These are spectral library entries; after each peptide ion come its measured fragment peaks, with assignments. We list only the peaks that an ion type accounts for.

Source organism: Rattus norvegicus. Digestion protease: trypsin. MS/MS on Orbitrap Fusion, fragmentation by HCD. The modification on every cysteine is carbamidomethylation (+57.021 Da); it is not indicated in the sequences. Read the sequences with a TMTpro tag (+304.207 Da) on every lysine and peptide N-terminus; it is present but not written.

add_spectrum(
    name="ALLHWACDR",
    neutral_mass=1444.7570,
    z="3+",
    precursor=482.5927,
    mz_values=np.array([157.11, 158.09, 159.09, 175.12, 223.16, 230.13, 232.07, 251.15, 258.12, 273.12, 276.06, 290.15, 296.15, 305.21, 324.15, 348.26, 364.23, 370.24, 376.25, 418.15, 422.68, 433.15, 437.23, 450.18, 461.34, 489.34, 504.19, 521.21, 574.42, 602.42, 690.27, 707.29, 844.35, 957.44, 1070.52]),
    intensity_values=np.array([2, 9, 30, 50, 2, 2, 3, 5, 3, 7, 5, 4, 7, 9, 10, 11, 2, 3, 81, 3, 2, 10, 2, 9, 12, 100, 6, 44, 10, 57, 6, 57, 11, 4, 2]),
    ion=["y1-H2O+", "y1-NH3+", "immonium W", "y1+", "int. LH-CO", "int. WA-CO", "int. AC", "int. LH", "int. WA", "y2-NH3+", "int. CD", "y2+", "int. HW-CO", "intact tag", "int. HW", "a1+", "int. LLH", "b4++", "b1+", "int. WAC", "y6++", "y3-NH3+", "int. LHW", "y3+", "a2+", "b2+", "y4-NH3+", "y4+", "a3+", "b3+", "y5-NH3+", "y5+", "y6+", "y7+", "y8+"]
)
Estimated probability: 0.99

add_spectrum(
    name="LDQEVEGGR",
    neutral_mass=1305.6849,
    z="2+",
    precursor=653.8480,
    mz_values=np.array([158.09, 175.12, 272.14, 289.16, 305.21, 373.14, 390.30, 418.30, 517.27, 533.33, 661.38, 756.36, 757.34, 774.37, 790.43, 889.40]),
    intensity_values=np.array([41, 78, 15, 78, 63, 14, 13, 28, 40, 41, 15, 23, 26, 100, 33, 15]),
    ion=["y1-NH3+", "y1+", "y3-NH3+", "y3+", "intact tag", "int. DQE", "a1+", "b1+", "y5+", "b2+", "b3+", "y7-H2O+", "y7-NH3+", "y7+", "b4+", "y8+"]
)
Estimated probability: 0.99